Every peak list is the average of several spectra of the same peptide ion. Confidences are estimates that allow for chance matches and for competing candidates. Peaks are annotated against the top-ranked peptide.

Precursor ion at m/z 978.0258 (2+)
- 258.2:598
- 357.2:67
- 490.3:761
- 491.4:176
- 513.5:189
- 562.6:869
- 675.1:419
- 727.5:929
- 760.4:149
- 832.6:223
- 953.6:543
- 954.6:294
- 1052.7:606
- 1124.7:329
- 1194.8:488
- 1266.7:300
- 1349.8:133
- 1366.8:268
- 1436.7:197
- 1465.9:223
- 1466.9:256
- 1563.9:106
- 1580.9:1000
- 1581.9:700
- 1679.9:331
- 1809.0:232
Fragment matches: 357.2 = y3-H2O, 490.3 = y4, 491.4 = y4 M+1, 562.6 = b10(2+), 727.5 = b6, 832.6 = y8, 953.6 = b8, 954.6 = b8 M+1, 1052.7 = b9, 1194.8 = b11, 1349.8 = b13-NH3, 1366.8 = b13, 1465.9 = b14, 1466.9 = b14 M+1, 1563.9 = b15-NH3, 1580.9 = b15, 1581.9 = b15 M+1, 1679.9 = b16, 1809.0 = b17
Peptide: RILESQPEVAAATVDVEK (99%)
Mods: none
Calculated mass: 1954.0371 Da
Intensity explained: 79%
Bonds covered: 10 of 17

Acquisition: The sample derives from Zea mays. The fragmentation method was HCD. Fragment m/z values are accurate only to about 0.5.